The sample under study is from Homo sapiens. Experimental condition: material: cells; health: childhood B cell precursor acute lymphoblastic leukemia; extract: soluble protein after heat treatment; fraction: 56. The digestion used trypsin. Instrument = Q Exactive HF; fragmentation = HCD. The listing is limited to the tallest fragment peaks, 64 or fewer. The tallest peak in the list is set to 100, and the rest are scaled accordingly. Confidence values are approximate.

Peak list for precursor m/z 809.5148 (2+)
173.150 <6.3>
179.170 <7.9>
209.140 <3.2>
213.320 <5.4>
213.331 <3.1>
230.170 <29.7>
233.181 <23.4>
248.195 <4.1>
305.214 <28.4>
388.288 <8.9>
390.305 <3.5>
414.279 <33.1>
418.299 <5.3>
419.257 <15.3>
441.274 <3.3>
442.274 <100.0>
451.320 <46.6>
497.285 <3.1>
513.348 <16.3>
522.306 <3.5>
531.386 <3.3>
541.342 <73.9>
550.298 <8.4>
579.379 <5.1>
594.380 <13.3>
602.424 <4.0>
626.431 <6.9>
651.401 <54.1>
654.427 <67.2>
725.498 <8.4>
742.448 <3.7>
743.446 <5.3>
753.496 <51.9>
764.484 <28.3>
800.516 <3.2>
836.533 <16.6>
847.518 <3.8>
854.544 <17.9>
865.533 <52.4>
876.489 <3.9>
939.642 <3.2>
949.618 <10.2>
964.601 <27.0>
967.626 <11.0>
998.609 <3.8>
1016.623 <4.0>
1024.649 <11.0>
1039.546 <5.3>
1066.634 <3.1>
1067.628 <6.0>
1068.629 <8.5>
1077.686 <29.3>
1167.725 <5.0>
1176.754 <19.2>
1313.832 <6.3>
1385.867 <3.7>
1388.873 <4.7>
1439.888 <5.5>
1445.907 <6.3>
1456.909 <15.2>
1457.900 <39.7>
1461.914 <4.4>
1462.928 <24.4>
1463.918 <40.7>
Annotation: 442.274 b1, 541.342 b2, 654.427 b3, 651.401 y3, 865.533 y5, 753.496 b4, 451.320 y1, 414.279 a1, 1077.686 y7, 305.214 tag ion, 764.484 y4, 964.601 y6, 1176.754 y8, 854.544 b5, 836.533 b5-H2O, 513.348 a2, 594.380 y2, 967.626 b6, 1024.649 b7, 949.618 b6-H2O, 725.498 a4, 626.431 a3, 847.518 y5-H2O, 800.516 precursor-H2O++
Ranking: {"[+304.2071]-HVLVTLGE[+14.0157]K[+304.2071]": "fairly high, 90%"}
Modifications: a TMTpro tag on the N-terminus, methylation on E8 and a TMTpro tag on K9
Calculated mass: 1617.0111 Da
Intensity explained: 68%
Species: Homo sapiens
Order not shown by the fragments: none